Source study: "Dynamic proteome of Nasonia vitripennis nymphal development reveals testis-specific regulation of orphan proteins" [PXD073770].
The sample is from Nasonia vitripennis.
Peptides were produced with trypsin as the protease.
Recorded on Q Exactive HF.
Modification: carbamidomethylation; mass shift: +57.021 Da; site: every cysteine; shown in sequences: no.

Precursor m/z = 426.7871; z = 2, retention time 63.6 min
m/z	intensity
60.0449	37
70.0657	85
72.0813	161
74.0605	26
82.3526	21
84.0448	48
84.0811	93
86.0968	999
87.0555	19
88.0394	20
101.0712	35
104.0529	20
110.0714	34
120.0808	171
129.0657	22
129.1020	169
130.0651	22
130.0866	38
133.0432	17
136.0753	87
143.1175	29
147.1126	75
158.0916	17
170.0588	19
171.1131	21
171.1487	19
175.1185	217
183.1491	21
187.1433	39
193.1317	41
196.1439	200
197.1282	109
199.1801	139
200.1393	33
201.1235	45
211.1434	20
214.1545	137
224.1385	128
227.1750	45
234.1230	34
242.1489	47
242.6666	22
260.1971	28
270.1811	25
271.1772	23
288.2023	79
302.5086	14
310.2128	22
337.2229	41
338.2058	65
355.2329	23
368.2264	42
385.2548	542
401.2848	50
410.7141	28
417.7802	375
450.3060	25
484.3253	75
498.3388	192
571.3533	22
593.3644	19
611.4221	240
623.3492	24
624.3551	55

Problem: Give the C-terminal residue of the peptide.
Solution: It is arginine (R).

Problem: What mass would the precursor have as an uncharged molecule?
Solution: The value is 851.560 Da, the product of (m/z − 1.00728) and 2.

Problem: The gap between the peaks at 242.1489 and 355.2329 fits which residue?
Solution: The spacing comes out at 113.0840. That corresponds to leucine or isoleucine (L/I), residue mass 113.0841.

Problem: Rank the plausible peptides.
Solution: QLLLPIR
How sure: 0.95
Competing matches: QLLIPIR [0.05]

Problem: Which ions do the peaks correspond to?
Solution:
- immonium L/I, 86.0968
- y3, 385.2548
- prec-H2O++, 417.7802
- y5, 611.4221
- y1, 175.1185
- y4, 498.3388
- internal LL-CO, 199.1801
- a2, 214.1545
- b2-H2O, 224.1385
- immonium P, 70.0657
- y2, 288.2023
- b3-NH3, 338.2058
- immonium Q-NH3, 84.0448
- b2, 242.1489
- internal LL, 227.1750
- y3-NH3, 368.2264
- b3-H2O, 337.2229
- a1, 101.0712
- b4-H2O, 450.3060
- b3, 355.2329
- y2-NH3, 271.1772
- internal LP-CO, 183.1491
- internal LP, 211.1434
- y1-NH3, 158.0916